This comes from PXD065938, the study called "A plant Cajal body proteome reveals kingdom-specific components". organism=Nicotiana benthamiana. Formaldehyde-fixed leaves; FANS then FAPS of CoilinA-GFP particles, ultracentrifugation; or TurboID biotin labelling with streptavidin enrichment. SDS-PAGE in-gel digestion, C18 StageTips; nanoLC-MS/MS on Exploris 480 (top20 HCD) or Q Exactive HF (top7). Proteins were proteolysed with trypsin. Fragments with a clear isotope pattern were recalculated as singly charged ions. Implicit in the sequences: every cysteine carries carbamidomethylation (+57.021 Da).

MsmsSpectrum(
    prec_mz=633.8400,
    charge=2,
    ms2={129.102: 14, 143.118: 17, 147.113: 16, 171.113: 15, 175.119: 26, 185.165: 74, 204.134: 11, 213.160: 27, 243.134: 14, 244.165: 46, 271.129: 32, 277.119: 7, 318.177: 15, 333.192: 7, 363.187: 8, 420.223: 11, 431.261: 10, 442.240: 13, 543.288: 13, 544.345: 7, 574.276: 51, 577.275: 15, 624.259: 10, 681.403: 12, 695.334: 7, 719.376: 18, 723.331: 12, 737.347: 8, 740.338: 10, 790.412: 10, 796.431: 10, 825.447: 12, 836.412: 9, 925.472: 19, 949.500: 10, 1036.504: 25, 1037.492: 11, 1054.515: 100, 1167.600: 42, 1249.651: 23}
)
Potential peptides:
1) VIEEDHIINGK - 99%
Monoisotopic mass: 1265.6616 Da
Error: +3.1 ppm
Share of listed intensity explained: 56%
Cleavages seen: 10 of 10
What each peak is:
y1	147.113
y2	204.134
y3	318.177
y4	431.261
y5	544.345
y6	681.403
y7	796.431
y8	925.472
y9	1054.515
y10	1167.600
b2	213.160
b6	723.331
b7	836.412
b8	949.500
y1-H2O	129.102
y9-H2O	1036.504
y9-NH3	1037.492
a2	185.165
a6	695.334
int. IE	243.134